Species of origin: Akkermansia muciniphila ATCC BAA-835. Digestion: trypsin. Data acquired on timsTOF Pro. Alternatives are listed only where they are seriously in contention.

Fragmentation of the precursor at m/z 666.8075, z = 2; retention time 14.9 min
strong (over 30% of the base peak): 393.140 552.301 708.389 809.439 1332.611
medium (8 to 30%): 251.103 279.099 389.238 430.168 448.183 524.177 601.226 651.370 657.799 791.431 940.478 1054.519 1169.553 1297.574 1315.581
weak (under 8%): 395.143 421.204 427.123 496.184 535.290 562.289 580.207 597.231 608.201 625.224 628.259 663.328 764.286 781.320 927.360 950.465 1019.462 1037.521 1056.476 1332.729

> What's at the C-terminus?
Lysine (K).

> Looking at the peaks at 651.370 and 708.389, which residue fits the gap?
Gap of 57.019 observed, consistent with residue mass 57.021 for glycine (G).

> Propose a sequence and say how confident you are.
* YDNMTGVYLEK: 0.99

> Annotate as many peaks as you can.
- 251.10: a2
- 279.10: b2
- 389.24: y3
- 393.14: b3
- 421.20: int(TGVY)
- 496.18: a4
- 524.18: b4
- 552.30: y4
- 597.23: a5
- 608.20: b5-NH3
- 625.22: b5
- 651.37: y5
- 657.80: parent-H2O++
- 708.39: y6
- 764.29: b7-NH3
- 781.32: b7
- 791.43: y7-H2O
- 809.44: y7
- 927.36: b8-NH3
- 940.48: y8
- 1054.52: y9
- 1169.55: y10
- 1332.61: parent

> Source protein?
Peptidase M60 domain-containing protein (Amuc_0627, B2UPI7), residues 100 to 110.

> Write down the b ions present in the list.
b2, b3, b4, b5 and b7.

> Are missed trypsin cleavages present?
Missed sites: 0.

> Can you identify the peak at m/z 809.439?
You are looking at y7 at m/z 809.439, which corresponds to the last 7 residues (TGVYLEK), charge 1+.